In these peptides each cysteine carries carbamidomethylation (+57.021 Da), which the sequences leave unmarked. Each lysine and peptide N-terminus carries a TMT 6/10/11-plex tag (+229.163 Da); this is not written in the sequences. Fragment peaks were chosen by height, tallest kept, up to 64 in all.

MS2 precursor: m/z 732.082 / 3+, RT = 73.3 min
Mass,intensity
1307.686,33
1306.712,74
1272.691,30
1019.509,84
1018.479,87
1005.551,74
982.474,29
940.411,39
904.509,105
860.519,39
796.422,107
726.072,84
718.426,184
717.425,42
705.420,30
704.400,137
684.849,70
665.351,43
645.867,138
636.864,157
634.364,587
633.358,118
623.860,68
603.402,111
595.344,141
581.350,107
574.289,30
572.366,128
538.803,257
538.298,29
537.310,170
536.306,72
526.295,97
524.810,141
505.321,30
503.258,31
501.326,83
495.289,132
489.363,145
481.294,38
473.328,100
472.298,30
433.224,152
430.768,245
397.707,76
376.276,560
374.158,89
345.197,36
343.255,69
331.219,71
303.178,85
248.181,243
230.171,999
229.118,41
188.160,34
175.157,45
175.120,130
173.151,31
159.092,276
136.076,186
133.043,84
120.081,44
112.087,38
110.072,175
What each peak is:
  376.276 y1 +K
  489.363 y2 +L
  603.402 y3 +N
  718.426 y4 +N[Deamidated]
  904.509 y5 +W
  1005.551 y6 +T
  860.519 b4
  430.768 b4^2
  495.289 b5^2 +E
  538.803 b6^2 +S
  595.344 b7^2 +L
  645.867 b8^2 +T
  796.422 b10^2 +WN[Deamidated]
  636.864 b8-H2O^2
  726.072 precursor-H2O^3
  159.092 immonium W
  230.171 intact tag
Match: KSADESLTWN[Deamidated]NLK (confidence 0.99)
Intensity explained: 47%
Backbone bonds with an ion: 9 of 12
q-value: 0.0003
Source protein: Serotransferrin (TF, A0ABI7XZV6)
Protein positions: 459-471
Observed mass: 2193.224 Da
Stretches of unproven order: K1-D4

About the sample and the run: Sample source (organism): Felis catus. Sample conditions: material: serum. Cleaved with trypsin. The spectra were recorded on Q Exactive.